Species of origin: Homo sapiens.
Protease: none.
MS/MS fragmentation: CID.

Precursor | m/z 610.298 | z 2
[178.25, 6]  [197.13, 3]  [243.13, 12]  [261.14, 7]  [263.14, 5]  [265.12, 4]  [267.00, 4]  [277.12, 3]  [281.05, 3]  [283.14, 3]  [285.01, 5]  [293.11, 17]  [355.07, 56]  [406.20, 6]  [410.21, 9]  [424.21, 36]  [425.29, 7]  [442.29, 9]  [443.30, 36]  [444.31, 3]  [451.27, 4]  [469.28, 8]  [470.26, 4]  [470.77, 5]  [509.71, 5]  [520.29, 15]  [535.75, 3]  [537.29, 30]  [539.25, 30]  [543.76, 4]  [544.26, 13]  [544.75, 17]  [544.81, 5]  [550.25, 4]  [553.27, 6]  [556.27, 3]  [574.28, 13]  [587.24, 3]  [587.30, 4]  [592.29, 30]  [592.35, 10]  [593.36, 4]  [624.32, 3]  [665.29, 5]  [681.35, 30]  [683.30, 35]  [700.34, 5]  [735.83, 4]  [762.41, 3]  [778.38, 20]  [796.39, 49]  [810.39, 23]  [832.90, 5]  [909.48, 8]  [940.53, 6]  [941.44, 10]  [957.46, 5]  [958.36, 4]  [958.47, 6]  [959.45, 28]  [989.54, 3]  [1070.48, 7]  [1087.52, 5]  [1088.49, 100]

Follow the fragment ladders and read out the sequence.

Precursor m/z 610.298 at 2+ works out to 1218.581 Da neutral mass.

Beginning at water plus a proton (19.018), read the y ions from the C-terminus:
y2 261.14: +242.12 = maybe E + L/I, or K + N; order not shown
y3 424.21: +163.07 = Y
y4 537.29: +113.08 = L/I
y5 624.32: +87.03 = S
y6 681.35: +57.03 = G
y7 810.39: +129.04 = E
y8 957.46: +147.07 = F
Taking the last y ion from MH+ leaves 262.13 = maybe V + Y; order not shown

From a start of one proton (1.007), the b ions read from the N-terminal end:
b2 263.14: +262.13 = maybe V + Y; order not shown
b3 410.21: +147.07 = F
b4 539.25: +129.04 = E
b6 683.30: +144.05 = maybe G + S; order not shown
b7 796.39: +113.09 = L/I
b8 959.45: +163.06 = Y
b9 1088.49: +129.04 = E
Last b ion to whole peptide (MH+, less water): 113.09 = L/I

Putting the steps together: [262.13 Da]FEGSLYEL. This is not a full sequence. Leu and Ile weigh the same, so both are written L.

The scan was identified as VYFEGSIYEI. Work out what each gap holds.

262.13: VY, 262.132 by calculation
Its calculated mass is 1218.581 Da, and the precursor gives 1218.581.

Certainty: 99%
Ions assigned: 261.14 = y2 +EI; 424.21 = y3 +Y; 537.29 = y4 +I; 624.32 = y5 +S; 681.35 = y6 +G; 810.39 = y7 +E; 957.46 = y8 +F; 263.14 = b2 +VY; 410.21 = b3 +F; 539.25 = b4 +E; 683.30 = b6 +GS; 796.39 = b7 +I; 959.45 = b8 +Y; 1088.49 = b9 +E; 243.13 = y2-H2O; 406.20 = y3-H2O; 665.29 = b6-H2O; 778.38 = b7-H2O; 941.44 = b8-H2O; 1070.48 = b9-H2O; 265.12 = int(YE-CO); 277.12 = int(FE); 293.11 = int(YE)